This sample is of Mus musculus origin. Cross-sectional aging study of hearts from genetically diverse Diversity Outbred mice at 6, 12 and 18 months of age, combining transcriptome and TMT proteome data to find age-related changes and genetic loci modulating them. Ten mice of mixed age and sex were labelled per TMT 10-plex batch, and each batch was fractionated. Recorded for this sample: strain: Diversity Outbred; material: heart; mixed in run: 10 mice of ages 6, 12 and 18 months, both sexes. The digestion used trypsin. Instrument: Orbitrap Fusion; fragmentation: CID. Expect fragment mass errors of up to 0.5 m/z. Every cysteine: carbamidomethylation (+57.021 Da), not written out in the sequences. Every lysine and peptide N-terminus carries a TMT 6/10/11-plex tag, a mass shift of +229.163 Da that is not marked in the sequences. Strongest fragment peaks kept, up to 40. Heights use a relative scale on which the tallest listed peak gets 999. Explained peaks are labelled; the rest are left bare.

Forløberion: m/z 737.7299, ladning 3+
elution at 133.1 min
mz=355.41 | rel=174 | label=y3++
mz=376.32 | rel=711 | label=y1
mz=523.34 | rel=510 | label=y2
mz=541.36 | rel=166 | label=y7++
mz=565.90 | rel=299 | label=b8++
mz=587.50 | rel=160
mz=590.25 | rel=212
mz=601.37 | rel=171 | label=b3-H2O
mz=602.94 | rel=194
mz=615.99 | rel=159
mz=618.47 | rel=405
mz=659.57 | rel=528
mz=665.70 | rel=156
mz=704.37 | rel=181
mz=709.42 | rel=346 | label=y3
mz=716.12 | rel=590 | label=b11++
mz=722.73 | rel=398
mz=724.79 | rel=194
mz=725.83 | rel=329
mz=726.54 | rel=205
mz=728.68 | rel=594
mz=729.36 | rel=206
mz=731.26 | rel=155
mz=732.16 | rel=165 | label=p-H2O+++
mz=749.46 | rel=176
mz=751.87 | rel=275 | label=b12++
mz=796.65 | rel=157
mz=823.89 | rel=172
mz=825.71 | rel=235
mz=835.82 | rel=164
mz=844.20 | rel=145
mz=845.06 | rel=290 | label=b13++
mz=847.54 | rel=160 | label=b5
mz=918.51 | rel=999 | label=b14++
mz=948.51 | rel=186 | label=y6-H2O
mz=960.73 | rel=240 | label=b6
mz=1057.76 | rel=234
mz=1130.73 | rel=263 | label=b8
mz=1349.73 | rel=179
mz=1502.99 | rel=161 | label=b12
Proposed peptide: IIYNNLGIDEGAWM[Oxidation]K
Assignment confidence: very strong, 99%
Elemental formula: C95[13C]8H161N21[15N]2O28S | Mass error: -6.0 ppm | Intensity explained: 51% | Bonds covered: 7 of 14 | From protein: Ryanodine receptor 2 (Ryr2, E9Q401) | Residues the ladder does not order: I1-N5, G7-I8, D9-G11